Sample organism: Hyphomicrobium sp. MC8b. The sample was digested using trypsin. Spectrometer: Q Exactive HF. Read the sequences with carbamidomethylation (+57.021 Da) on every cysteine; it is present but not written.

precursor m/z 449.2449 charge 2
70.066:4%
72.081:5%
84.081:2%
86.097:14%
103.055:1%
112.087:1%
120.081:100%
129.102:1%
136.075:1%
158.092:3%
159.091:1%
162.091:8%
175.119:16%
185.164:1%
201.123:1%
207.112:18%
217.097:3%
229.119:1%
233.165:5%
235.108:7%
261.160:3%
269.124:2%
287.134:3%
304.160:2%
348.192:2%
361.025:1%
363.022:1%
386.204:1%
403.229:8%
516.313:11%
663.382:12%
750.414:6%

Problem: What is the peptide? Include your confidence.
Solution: FSFLVER
Reliability: very strong, 99%

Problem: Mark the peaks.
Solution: {"72.081": "immonium V", "86.097": "immonium L/I", "112.087": "immonium R-NH3", "120.081": "immonium F", "158.092": "y1-NH3+", "175.119": "y1+", "201.123": "internal VE-CO", "207.112": "a2+", "217.097": "b2-H2O+", "229.119": "internal VE", "233.165": "internal FL-CO", "235.108": "b2+", "261.160": "internal FL", "287.134": "y2-NH3+", "304.160": "y2+", "348.192": "internal SFL", "386.204": "y3-NH3+", "403.229": "y3+", "516.313": "y4+", "663.382": "y5+", "750.414": "y6+"}

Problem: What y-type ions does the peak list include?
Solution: y1, y2, y3, y4, y5 and y6.

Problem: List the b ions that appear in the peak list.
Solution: b2.

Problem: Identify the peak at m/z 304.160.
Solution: The ion observed at m/z 304.160 is y2+. It represents the last 2 residues (ER), charge 1+.

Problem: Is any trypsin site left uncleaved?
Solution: No missed cleavages.